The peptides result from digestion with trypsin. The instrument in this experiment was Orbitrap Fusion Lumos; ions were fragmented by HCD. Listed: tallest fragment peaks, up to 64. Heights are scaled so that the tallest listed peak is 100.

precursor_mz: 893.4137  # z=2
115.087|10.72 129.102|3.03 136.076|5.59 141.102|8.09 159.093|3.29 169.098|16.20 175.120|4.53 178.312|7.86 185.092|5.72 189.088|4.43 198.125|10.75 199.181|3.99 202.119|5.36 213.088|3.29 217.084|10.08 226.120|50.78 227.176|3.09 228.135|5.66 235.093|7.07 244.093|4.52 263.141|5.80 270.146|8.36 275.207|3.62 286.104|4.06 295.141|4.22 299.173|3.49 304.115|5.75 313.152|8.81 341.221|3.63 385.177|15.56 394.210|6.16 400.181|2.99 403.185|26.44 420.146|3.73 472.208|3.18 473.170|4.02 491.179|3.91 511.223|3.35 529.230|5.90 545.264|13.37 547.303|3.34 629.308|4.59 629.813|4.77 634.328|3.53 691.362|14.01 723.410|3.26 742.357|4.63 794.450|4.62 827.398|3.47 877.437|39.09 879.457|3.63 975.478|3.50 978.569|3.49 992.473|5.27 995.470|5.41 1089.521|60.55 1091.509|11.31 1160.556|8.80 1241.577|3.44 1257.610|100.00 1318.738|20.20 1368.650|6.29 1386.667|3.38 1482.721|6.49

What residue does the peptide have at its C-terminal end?
That is phenylalanine (F).

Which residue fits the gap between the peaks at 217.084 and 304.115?
The gap amounts to 87.031; the matching residue is serine (S) at residue mass 87.032.

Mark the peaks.
  263.141 y_2 +PF
  547.303 y_4 +QR
  634.328 y_5 +S
  691.362 y_6 +G
  877.437 y_7 +W
  992.473 y_8 +D
  1089.521 y_9 +P
  545.264 y_9^2
  1160.556 y_10 +A
  1257.610 y_11 +P
  629.308 y_11^2
  1482.721 y_13 +PQ
  217.084 b_2 +SE
  304.115 b_3 +S
  529.230 b_5 +PQ
  1368.650 y_12-NH3
  286.104 b_3-H2O
  511.223 b_5-H2O
  189.088 a_2
  141.102 int(PA-CO)
  169.098 int(PA)
  185.092 int(SP)
  198.125 int(PQ-CO)
  213.088 int(PD)
  226.120 int(PQ)
  295.141 int(SPQ-H2O)
  313.152 int(SPQ)
  394.210 int(PQPA)
  159.093 imm W
  629.813 y_11^2 M+1

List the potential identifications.
* SESPQPAPDWGSQRPF | very strong

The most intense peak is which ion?
m/z 1257.610: y_11, the last 11 residues (PAPDWGSQRPF), charge 1+.

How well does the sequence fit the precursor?
The mass error is +0.6 ppm, as the calculated m/z is 893.4132.